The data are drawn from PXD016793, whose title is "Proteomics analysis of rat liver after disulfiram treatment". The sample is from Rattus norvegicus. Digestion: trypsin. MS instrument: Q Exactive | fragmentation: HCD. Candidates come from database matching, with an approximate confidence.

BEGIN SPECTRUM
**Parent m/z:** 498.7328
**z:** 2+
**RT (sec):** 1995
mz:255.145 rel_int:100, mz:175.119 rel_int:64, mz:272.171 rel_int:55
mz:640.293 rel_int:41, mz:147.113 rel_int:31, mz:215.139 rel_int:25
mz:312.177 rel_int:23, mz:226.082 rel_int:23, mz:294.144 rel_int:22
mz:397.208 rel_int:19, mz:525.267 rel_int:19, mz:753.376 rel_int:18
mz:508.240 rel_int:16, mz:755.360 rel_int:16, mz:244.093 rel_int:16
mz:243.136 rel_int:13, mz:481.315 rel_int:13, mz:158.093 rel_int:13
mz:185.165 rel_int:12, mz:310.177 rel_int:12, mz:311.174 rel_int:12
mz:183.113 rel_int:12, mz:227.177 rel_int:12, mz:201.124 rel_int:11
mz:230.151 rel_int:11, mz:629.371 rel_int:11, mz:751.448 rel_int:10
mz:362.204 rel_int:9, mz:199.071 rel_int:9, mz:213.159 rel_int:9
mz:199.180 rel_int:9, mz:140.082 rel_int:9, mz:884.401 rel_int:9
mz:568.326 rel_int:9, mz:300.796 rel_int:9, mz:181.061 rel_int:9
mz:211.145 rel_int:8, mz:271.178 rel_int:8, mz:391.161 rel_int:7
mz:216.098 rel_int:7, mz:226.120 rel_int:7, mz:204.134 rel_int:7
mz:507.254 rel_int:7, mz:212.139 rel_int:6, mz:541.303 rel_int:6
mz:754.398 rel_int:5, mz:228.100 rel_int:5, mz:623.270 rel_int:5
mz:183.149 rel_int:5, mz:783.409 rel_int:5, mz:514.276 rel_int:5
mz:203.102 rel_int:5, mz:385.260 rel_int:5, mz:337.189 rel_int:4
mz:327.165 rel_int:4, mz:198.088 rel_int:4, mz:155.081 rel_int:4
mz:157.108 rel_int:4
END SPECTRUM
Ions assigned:
147.113 y1+ +K
310.177 y2+ +Y
397.208 y3+ +S
525.267 y4+ +Q
640.293 y5+ +D
753.376 y6+ +I
244.093 b2+ +EN
507.254 y4-H2O+
508.240 y4-NH3+
623.270 y5-NH3+
226.082 b2-H2O+
216.098 a2+
Best candidate: ENIDQSYK (confidence 0.90)
PTMs: none; Monoisotopic mass: 995.4560 Da; Protein match: Dehydrogenase/reductase 7 (Dhrs7, D4A0T8); Protein's organism: Rattus norvegicus; Observed mass: 995.451 Da; Residues the ladder does not order: E1-N2